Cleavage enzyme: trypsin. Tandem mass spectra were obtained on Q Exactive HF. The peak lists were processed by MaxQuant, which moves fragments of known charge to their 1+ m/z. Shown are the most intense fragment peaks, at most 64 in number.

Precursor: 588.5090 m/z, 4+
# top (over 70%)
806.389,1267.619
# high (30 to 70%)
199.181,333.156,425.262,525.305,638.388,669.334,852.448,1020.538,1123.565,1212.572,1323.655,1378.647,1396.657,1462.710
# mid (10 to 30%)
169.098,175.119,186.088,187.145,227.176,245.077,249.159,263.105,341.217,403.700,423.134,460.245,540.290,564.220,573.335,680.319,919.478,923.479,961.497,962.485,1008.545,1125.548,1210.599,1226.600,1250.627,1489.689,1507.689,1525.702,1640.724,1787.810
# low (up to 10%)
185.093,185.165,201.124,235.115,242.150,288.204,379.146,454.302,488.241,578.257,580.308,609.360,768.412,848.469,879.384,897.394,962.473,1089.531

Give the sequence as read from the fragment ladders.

Precursor m/z 588.5090 at 4+ works out to 2350.007 Da neutral mass.

y ions read from the C-terminal end; the starting point is water plus a proton (19.018):
y1 175.119: +156.101 = R
y2 288.204: +113.085 = L/I
y3 425.262: +137.058 = H
y4 540.290: +115.028 = D
y5 669.334: +129.044 = E
y6 806.389: +137.055 = H
y7 919.478: +113.089 = L/I
y9 1123.565: +204.087 = a gap, perhaps F + G
y10 1210.599: +87.034 = S
y11 1267.619: +57.020 = G
y12 1396.657: +129.038 = E
y13 1525.702: +129.045 = E
y14 1640.724: +115.022 = D
y15 1787.810: +147.086 = F
Interval from the last y ion to the full peptide (MH+): 563.20 = residues left unassigned

b-ion ladder, read starting at the N-terminus, from a single proton (1.007):
b2 186.088: +185.081 = a gap, perhaps A + N, or G + Q
b3 333.156: +147.068 = F
b5 564.220: +231.064 = a gap, perhaps A + C(+57.02)

Sequence with mass gaps: [gap 185.081]F[gap 231.064]FDEEGS[gap 204.087]LHEDHLR. I and L are not distinguished.

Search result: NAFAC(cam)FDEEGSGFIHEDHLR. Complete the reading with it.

- NA: calculated 185.080, observed 185.081
- AC(cam): calculated 231.068, observed 231.064
- GF: calculated 204.090, observed 204.087
The whole peptide comes to 2350.007 Da, against 2350.007 measured.

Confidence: high, 99%
Peak labels:
175.119  y1
186.088  b2
245.077  DE internal
263.105  FD internal
288.204  y2
333.156  b3
379.146  FAC(cam) internal
403.700  y6++
423.134  C(cam)FD internal
425.262  y3
460.245  y7++
540.290  y4
564.220  b5
669.334  y5
806.389  y6
919.478  y7
1123.565  y9
1210.599  y10
1267.619  y11
1378.647  y12-H2O
1396.657  y12
1507.689  y13-H2O
1525.702  y13
1640.724  y14
1787.810  y15